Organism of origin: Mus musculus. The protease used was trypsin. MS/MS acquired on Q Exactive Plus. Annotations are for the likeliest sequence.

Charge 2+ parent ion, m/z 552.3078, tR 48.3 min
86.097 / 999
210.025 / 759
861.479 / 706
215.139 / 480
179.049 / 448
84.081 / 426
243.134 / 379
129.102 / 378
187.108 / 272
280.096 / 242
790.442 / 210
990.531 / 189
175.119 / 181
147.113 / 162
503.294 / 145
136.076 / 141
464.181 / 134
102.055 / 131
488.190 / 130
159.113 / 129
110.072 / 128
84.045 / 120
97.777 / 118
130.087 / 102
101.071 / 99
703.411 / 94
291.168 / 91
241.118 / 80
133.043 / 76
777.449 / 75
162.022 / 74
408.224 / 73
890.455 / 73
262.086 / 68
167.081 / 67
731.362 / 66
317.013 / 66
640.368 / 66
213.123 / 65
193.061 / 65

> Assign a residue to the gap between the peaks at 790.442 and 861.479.
The residue matching the gap of 71.037 is alanine (A), residue mass 71.037.

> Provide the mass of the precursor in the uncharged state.
1102.601 Da; that is (m/z − 1.00728) times 2.

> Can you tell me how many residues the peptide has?
The peptide has 10 residues.

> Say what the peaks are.
175.119	y1+ +R
503.294	y4+ +QTV
703.411	y6+ +TV
790.442	y7+ +S
861.479	y8+ +A
990.531	y9+ +E
243.134	b2+ +IE
215.139	a2+
84.045	immonium E-H2O
86.097	immonium L/I
101.071	immonium Q
102.055	immonium E

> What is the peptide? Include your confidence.
IEASTVQTVR (0.99)

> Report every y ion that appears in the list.
y1, y4, y6, y7, y8 and y9.